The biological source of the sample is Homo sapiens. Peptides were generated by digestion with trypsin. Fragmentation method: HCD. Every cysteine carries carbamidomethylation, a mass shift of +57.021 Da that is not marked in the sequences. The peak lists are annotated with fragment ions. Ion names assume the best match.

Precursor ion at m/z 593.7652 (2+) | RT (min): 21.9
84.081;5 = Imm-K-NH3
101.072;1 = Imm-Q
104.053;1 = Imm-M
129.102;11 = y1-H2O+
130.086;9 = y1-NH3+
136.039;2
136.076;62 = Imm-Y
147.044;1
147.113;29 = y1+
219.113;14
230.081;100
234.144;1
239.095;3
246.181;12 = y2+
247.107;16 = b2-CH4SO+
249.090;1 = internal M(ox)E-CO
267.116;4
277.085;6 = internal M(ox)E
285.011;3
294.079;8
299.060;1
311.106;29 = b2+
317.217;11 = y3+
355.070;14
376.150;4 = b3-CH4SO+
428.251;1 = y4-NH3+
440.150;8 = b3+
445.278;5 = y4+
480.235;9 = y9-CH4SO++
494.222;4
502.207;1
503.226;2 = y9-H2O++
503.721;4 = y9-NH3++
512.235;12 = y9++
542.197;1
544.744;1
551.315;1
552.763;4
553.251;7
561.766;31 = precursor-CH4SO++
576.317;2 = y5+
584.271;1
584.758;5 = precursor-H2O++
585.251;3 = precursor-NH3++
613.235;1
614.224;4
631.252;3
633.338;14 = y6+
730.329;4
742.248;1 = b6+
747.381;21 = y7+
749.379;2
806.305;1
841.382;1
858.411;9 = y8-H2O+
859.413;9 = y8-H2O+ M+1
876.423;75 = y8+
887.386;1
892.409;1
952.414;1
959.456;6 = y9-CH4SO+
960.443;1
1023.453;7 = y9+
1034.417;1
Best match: YM(ox)ENGMQAVK [very strong, 99%]
Chemical formula: C49H79N13O17S2 | Theoretical neutral mass: 1185.5158 Da | Error: +0.0 ppm | Share of listed intensity explained: 69% | Taxon: Homo sapiens | Stretches of unproven order: none